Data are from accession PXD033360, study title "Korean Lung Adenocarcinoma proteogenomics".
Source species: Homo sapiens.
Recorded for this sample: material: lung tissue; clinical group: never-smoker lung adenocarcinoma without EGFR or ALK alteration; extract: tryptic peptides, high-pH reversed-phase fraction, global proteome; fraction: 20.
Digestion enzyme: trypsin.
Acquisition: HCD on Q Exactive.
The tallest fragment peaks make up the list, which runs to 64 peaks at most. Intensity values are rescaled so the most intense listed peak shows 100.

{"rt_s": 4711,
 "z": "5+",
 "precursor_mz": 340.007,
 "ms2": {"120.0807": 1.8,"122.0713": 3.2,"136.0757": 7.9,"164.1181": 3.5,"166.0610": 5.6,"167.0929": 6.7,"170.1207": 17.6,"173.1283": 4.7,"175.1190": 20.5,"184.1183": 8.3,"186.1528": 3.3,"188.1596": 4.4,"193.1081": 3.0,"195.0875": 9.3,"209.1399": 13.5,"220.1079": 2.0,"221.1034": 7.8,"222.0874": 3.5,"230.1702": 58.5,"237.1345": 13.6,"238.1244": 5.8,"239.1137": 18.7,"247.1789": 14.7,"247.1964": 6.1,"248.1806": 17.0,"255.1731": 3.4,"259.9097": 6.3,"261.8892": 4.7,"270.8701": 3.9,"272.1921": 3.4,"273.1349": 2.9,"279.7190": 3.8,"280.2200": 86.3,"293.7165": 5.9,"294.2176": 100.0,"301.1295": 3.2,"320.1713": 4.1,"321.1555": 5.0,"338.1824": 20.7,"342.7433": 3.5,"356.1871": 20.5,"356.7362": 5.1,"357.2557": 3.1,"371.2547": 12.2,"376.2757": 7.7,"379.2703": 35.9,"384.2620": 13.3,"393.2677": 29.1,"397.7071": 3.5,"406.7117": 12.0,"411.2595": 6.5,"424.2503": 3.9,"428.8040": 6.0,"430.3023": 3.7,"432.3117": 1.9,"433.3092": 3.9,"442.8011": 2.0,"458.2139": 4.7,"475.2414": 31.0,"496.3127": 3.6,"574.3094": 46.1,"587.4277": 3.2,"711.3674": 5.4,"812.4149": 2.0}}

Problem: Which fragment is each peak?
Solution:
- 175.1190: y1 +R
- 338.1824: y2 +Y
- 475.2414: y3 +H
- 238.1244: y3²⁺
- 574.3094: y4 +V
- 711.3674: y5 +H
- 356.1871: y5²⁺
- 812.4149: y6 +T
- 406.7117: y6²⁺
- 587.4277: b1 +(tmt)-K(tmt)
- 294.2176: b1²⁺
- 342.7433: b2²⁺ +P
- 393.2677: b3²⁺ +T
- 442.8011: b4²⁺ +V
- 320.1713: y2-H2O
- 321.1555: y2-NH3
- 458.2139: y3-NH3
- 397.7071: y6-H2O²⁺
- 384.2620: b3-H2O²⁺
- 209.1399: internal-HV-CO
- 221.1034: internal-TH-H2O
- 237.1345: internal-HV
- 239.1137: internal-TH
- 273.1349: internal-HY-CO
- 301.1295: internal-HY
- 136.0757: Y immonium
- 230.1702: intact tag

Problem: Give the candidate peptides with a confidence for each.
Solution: (tmt)-K(tmt)PTVTHVHYR - secure, 99%